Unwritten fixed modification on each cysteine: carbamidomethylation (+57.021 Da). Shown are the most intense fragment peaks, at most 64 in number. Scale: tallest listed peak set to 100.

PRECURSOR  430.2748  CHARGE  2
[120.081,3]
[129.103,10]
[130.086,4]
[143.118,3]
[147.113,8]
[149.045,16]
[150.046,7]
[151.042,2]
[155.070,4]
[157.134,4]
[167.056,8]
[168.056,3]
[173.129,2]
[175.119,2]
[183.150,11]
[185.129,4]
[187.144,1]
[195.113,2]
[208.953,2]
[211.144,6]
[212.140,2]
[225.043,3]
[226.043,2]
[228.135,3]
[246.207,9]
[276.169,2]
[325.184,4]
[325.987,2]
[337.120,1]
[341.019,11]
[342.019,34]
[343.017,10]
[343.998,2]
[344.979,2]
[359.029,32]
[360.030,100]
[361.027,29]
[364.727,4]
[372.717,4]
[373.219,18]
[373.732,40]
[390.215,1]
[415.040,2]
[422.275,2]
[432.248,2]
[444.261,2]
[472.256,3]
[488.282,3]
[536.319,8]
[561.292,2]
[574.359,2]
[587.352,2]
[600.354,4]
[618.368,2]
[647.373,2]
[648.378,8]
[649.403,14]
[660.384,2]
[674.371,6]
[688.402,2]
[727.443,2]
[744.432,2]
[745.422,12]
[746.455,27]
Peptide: LPLNFKK
Confidence in the match: 95%
Competing matches: nothing close
Mods: none
Chemical formula: C42H70N10O9
Monoisotopic mass: 858.5327 Da
Error: +2.7 ppm
Matched intensity: 27%
Precursor neutral mass: 858.535 Da
Ion assignments:
147.113 y1 +K
422.275 y3 +FK
536.319 y4 +N
649.403 y5 +L
746.455 y6 +P
373.732 y6^2
211.144 b2 +LP
129.103 y1-H2O
130.086 y1-NH3
183.150 a2
325.184 int. PLN
390.215 int. NFK
472.256 int. PLNF
600.354 int. PLNFK
120.081 immonium F

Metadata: Enzyme: trypsin. Note that the data were acquired on LTQ Orbitrap Elite with HCD fragmentation.